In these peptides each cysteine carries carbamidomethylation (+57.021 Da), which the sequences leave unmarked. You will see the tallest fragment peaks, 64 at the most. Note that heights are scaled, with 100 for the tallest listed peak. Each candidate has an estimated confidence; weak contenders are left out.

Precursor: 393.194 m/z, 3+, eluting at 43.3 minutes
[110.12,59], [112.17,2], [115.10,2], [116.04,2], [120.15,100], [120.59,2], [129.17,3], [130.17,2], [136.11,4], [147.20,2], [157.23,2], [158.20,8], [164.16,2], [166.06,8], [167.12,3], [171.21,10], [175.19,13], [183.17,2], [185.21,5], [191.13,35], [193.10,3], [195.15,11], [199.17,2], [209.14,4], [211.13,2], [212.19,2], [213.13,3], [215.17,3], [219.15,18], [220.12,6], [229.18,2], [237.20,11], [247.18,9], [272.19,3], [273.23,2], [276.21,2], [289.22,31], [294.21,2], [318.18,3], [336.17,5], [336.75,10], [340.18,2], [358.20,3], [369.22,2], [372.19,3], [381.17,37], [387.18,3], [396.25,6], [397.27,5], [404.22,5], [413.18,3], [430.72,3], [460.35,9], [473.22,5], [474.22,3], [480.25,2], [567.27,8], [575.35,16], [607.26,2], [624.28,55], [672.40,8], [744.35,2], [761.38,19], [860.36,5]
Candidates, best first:
- AFVVHGYDGGR - 0.99
Mods: none
Calculated monoisotopic mass: 1176.5676 Da
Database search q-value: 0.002
Protein match: Uncharacterized protein (AB1Y20_006652, A0AB34J172)
Protein's organism: Prymnesium parvum
Residues whose order the peaks leave open: A1-F2
Peak annotations:
[110.12,59] (immonium H), [112.17,2] (unknown), [115.10,2] (unknown), [116.04,2] (unknown), [120.15,100] (immonium F), [120.59,2] (unknown), [129.17,3] (unknown), [130.17,2] (unknown), [136.11,4] (immonium Y), [147.20,2] (unknown), [157.23,2] (unknown), [158.20,8] (unknown), [164.16,2] (unknown), [166.06,8] (unknown), [167.12,3] (unknown), [171.21,10] (unknown), [175.19,13] (y1), [183.17,2] (unknown), [185.21,5] (unknown), [191.13,35] (a2), [193.10,3] (unknown), [195.15,11] (unknown), [199.17,2] (unknown), [209.14,4] (unknown), [211.13,2] (unknown), [212.19,2] (unknown), [213.13,3] (unknown), [215.17,3] (y2-NH3), [219.15,18] (b2), [220.12,6] (unknown), [229.18,2] (unknown), [237.20,11] (unknown), [247.18,9] (unknown), [272.19,3] (y3-NH3), [273.23,2] (unknown), [276.21,2] (unknown), [289.22,31] (y3), [294.21,2] (unknown), [318.18,3] (b3), [336.17,5] (unknown), [336.75,10] (unknown), [340.18,2] (unknown), [358.20,3] (unknown), [369.22,2] (unknown), [372.19,3] (unknown), [381.17,37] (y7^2), [387.18,3] (unknown), [396.25,6] (unknown), [397.27,5] (unknown), [404.22,5] (y4), [413.18,3] (unknown), [430.72,3] (y8^2), [460.35,9] (unknown), [473.22,5] (unknown), [474.22,3] (unknown), [480.25,2] (y9^2), [567.27,8] (y5), [575.35,16] (unknown), [607.26,2] (y6-NH3), [624.28,55] (y6), [672.40,8] (unknown), [744.35,2] (y7-NH3), [761.38,19] (y7), [860.36,5] (y8)

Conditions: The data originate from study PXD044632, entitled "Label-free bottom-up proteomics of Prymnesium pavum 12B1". Sample source (organism): Prymnesium parvum. Sample details: strain: 12B1; material: lyophilized cell pellet; extract: tryptic peptides (urea/SDS lysate). Digestion was done with trypsin. Run on Orbitrap Fusion, fragmented with HCD. The fragment scans are low resolution (about ±0.5 m/z).